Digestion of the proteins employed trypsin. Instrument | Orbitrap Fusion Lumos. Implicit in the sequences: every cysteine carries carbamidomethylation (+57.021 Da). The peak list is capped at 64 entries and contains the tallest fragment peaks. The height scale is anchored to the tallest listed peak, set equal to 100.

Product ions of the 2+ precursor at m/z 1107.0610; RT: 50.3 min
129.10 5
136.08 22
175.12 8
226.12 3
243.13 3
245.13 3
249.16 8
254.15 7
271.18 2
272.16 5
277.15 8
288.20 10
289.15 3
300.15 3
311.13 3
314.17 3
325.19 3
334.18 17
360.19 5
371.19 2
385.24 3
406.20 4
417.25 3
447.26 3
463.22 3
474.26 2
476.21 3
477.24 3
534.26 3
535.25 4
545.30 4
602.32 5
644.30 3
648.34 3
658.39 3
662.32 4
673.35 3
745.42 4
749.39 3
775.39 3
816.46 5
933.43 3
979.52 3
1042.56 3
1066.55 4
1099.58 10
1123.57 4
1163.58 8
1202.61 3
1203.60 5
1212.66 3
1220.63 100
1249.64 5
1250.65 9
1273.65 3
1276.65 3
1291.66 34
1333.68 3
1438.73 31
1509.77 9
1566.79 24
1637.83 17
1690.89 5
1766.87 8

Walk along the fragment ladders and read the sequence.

For precursor m/z 1107.0610 and charge 2+: neutral mass 2212.107 Da.

y series, C-terminal residue first, counted from water plus a proton (19.018):
y1 175.12: +156.10 = R
y2 288.20: +113.08 = L/I
y3 417.25: +129.05 = E
y4 545.30: +128.05 = Q
y5 658.39: +113.09 = L/I
y6 745.42: +87.03 = S
y7 816.46: +71.04 = A
y8 979.52: +163.06 = Y
y9 1066.55: +87.03 = S
y10 1123.57: +57.02 = G
y11 1220.63: +97.06 = P
y12 1291.66: +71.03 = A
y13 1438.73: +147.07 = F
y14 1509.77: +71.04 = A
y15 1566.79: +57.02 = G
y16 1637.83: +71.04 = A
y17 1766.87: +129.04 = E
Subtract the last y ion from the whole peptide (MH+): 446.24 = a gap that this step does not resolve

From the N-terminus, the b series, with one proton (1.007) as its origin:
b? 334.18: +333.17 = a gap that this step does not resolve
b? 447.26: +113.08 = L/I
b? 775.39: +328.13 = a gap that this step does not resolve

These steps get as far as (333.17 Da)LEAGAFAPGSYASLQELR, leaving the gaps open. Leu and Ile weigh the same, so both are written L.

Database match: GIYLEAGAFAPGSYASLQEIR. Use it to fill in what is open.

GIY weighs 333.169, for the gap of 333.17.
Total: 2212.116 Da calculated, 2212.107 Da from the precursor.

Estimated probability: 0.99
Fragment matches: immonium Y at 136.08, y1 at 175.12, int APG at 226.12, int LE at 243.13, int IY-CO at 249.16, y2-NH3 at 271.18, int IY at 277.15, y2 at 288.20, int LEA at 314.17, b3 at 334.18, int LQE at 371.19, int YLE at 406.20, y3 at 417.25, b4 at 447.26, int PGSYA at 476.21, int YLEA at 477.24, y4 at 545.30, y5 at 658.39, y6 at 745.42, b8 at 775.39, y7 at 816.46, y8 at 979.52, y9 at 1066.55, y10 at 1123.57, y11-H2O at 1202.61, y11-NH3 at 1203.60, y11 at 1220.63, y12-H2O at 1273.65, y12 at 1291.66, y13 at 1438.73, y14 at 1509.77, y15 at 1566.79, y16 at 1637.83, y17 at 1766.87
Looks chimeric with: ASIITSSDYIGPIM[+15.9949]TLCLDK, 2+, precursor 1107.56. Ions: b3 at 272.16, b4 at 385.24, y4 at 535.25, y5 at 648.34, y6 at 749.39, y10 at 1163.58